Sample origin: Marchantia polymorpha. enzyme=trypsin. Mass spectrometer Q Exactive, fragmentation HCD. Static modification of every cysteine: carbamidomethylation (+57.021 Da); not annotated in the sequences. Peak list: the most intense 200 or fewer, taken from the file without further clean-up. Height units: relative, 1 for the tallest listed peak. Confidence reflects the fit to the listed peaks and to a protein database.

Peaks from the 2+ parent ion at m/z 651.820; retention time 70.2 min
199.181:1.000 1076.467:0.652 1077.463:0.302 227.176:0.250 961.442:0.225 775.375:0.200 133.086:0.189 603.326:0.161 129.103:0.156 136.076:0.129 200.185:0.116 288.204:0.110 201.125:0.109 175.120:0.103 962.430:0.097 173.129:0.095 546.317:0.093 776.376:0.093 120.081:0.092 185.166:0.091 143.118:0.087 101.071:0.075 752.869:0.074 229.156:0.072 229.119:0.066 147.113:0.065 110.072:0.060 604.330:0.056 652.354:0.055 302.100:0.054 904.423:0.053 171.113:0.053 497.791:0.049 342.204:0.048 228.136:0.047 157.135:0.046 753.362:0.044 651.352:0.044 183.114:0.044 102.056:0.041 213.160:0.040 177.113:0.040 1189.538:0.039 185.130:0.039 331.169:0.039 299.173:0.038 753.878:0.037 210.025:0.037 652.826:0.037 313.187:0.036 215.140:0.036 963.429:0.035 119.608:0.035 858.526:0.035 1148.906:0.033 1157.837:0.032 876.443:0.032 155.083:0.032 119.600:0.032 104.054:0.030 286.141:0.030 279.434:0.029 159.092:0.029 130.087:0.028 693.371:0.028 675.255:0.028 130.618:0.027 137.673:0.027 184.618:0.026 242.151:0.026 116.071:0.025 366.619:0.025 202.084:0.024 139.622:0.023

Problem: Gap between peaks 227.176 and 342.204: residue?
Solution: The match is aspartate (D): gap 115.028, residue mass 115.027.

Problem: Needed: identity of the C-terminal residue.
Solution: It is arginine (R).

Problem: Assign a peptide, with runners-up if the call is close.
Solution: LIDGEGDWELR - 99%

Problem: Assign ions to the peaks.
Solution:
ion	m/z
immonium E	102.056
immonium W	159.092
y1	175.120
a2	199.181
a2 iso1	200.185
int ID-28	201.125
b2	227.176
int ID	229.119
int IDG	286.141
y2	288.204
int DGE	302.100
b3	342.204
y4	603.326
y4 iso1	604.330
y6	775.375
y6 iso1	776.376
y7	904.423
y8	961.442
y9	1076.467
y9 iso1	1077.463

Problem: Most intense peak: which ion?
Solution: The peak at m/z 199.181 is the ion a2, which here means the first 2 residues (LI), charge 1+, minus CO.

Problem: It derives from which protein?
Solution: ABC transporter domain-containing protein (Mp_6g16850, A0AAF6BSU8), residues 1360 to 1370.

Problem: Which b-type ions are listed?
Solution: b2 and b3.